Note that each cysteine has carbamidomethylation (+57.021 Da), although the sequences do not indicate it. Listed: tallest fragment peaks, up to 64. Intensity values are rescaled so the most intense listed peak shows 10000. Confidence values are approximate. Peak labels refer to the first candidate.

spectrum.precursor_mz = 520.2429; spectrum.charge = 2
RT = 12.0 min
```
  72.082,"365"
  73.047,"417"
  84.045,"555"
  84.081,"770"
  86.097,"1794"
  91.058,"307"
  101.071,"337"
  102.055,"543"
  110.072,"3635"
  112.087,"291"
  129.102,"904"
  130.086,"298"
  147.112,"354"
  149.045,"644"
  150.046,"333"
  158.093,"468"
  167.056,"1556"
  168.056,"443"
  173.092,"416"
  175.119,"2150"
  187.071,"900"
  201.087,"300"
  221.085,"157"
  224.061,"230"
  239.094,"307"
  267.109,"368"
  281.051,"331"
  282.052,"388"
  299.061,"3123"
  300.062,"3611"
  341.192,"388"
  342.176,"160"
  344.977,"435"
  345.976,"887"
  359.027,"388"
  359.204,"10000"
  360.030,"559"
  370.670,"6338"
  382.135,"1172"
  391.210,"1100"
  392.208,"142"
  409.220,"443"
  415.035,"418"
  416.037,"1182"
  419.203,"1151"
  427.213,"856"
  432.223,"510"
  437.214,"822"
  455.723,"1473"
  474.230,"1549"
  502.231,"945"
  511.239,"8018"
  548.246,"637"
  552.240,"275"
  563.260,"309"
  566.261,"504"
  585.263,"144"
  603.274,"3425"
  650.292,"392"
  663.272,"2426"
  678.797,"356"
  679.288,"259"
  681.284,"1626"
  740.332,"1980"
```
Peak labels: y1 +R at 175.119, y3 +PS at 359.204, y4 +D at 474.230, y5 +E at 603.274, y6 +H at 740.332, y6^2 at 370.670, y7^2 +L at 427.213, y8^2 +G at 455.723, b2 +EG at 187.071, b4 +LH at 437.214, b5 +E at 566.261, b6 +D at 681.284, y1-NH3 at 158.093, y3-H2O at 341.192, y3-NH3 at 342.176, y5-H2O at 585.263, b4-H2O at 419.203, b5-H2O at 548.246, b6-H2O at 663.272, a1 at 102.055, a4 at 409.220, precursor-H2O^2 at 511.239, internal HE at 267.109, internal HED at 382.135, immonium E-H2O at 84.045, immonium L/I at 86.097, immonium H at 110.072, immonium R-NH3 at 112.087
Best candidate: EGLHEDPSR - secure, 99%
PTMs: none; Formula: C42H66N14O17; Theoretical neutral mass: 1038.4730 Da; Bond coverage: 7 of 8; Neutral mass: 1038.471 Da; Order not fixed by the main ion series: P7-S8

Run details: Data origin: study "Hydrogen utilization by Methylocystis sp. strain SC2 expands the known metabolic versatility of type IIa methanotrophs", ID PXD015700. The biological source of the sample is Methylocystis hydrogenophila. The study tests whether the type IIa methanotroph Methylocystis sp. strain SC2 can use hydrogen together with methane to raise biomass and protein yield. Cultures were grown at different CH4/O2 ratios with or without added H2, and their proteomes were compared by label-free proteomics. Cell pellets lysed by sonication in 2% sodium deoxycholate with TCEP at 95 °C, alkylated with iodoacetamide, digested with LysC and trypsin, SDC removed with TFA, C18 desalted; label-free LC-MS/MS on Q Exactive. Sample conditions: strain: SC2; material: cells. Enzymatic digestion was performed using trypsin. The instrument used was Q Exactive.